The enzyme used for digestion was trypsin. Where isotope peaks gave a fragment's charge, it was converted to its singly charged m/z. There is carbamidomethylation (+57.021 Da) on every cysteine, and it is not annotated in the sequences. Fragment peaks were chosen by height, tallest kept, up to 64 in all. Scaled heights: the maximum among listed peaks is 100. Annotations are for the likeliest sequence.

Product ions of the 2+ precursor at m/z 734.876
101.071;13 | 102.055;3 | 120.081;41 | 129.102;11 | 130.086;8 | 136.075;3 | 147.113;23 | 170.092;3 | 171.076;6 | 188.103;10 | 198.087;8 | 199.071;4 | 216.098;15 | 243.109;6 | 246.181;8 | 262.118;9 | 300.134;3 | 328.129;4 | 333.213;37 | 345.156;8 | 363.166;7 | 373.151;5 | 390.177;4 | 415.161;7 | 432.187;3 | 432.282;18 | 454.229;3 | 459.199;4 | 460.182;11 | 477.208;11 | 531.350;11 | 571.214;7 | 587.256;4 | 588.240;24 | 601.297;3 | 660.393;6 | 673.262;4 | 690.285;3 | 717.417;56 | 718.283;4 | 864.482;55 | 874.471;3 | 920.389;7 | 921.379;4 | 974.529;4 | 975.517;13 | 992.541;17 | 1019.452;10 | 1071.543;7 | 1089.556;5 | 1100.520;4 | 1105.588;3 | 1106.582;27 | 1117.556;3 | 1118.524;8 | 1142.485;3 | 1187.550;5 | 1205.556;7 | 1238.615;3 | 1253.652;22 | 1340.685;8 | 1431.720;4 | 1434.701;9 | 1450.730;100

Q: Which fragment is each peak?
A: y1 (147.113), y2 (246.181), y3 (333.213), y4 (432.282), y5 (531.350), y6 (660.393), y7 (717.417), y8 (864.482), y9 (992.541), y10 (1106.582), y11 (1253.652), y12 (1340.685), b2 (216.098), b3 (363.166), b4 (477.208), y1-H2O (129.102), y1-NH3 (130.086), y9-H2O (974.529), y9-NH3 (975.517), y10-NH3 (1089.556), b2-H2O (198.087), b2-NH3 (199.071), b3-H2O (345.156), b4-H2O (459.199), b4-NH3 (460.182), b5-H2O (587.256), b5-NH3 (588.240), b8-H2O (920.389), b8-NH3 (921.379), b9-H2O (1019.452), b10-H2O (1118.524), b11-H2O (1205.556), a1 (101.071), a2 (188.103), NQ internal (243.109), FN internal (262.118), FNQ internal (390.177), E immonium (102.055), F immonium (120.081)

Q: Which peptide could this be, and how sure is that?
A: QSFNQFGEVVSVK - confident

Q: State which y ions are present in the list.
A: y1, y2, y3, y4, y5, y6, y7, y8, y9, y10, y11 and y12.

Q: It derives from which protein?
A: Polyadenylate-binding protein RBP47 isoform X2 (LOC104241376, A0A1U7XYB5, Nicotiana sylvestris), residues 316 to 328; it is shared, with other genes numbering 4.

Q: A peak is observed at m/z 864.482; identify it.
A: The ion observed at m/z 864.482 is y8. It represents the last 8 residues (FGEVVSVK), charge 1+.

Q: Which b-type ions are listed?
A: b2, b3 and b4.